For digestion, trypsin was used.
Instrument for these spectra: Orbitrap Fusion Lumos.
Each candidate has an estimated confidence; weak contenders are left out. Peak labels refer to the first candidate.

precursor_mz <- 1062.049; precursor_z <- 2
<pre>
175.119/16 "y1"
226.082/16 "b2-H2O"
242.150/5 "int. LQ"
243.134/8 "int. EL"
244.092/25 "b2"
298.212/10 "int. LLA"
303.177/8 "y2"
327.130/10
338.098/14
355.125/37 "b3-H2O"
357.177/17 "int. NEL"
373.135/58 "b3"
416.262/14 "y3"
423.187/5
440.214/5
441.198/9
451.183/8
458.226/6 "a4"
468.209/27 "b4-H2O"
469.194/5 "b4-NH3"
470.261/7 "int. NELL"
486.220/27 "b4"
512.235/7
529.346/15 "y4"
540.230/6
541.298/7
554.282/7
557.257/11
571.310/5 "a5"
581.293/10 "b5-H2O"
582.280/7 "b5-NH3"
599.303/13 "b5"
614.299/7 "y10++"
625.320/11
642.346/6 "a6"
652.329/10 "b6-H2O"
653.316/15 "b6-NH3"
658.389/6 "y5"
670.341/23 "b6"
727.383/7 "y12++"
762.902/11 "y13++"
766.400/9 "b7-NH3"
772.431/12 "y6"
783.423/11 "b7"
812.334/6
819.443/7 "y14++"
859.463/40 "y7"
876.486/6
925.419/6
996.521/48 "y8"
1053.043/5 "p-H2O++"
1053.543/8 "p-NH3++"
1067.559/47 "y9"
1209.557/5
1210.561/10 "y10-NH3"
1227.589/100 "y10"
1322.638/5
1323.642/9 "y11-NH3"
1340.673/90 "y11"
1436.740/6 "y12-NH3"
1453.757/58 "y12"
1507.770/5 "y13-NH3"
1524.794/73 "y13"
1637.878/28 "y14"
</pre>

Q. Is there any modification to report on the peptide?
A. Yes, it carries carbamidomethylation on C9.

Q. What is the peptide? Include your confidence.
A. ENELLALLC[Carbamidomethyl]AHSNEILQR (0.99)

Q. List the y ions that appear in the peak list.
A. y1, y2, y3, y4, y5, y6, y7, y8, y9, y10, y11, y12, y13 and y14.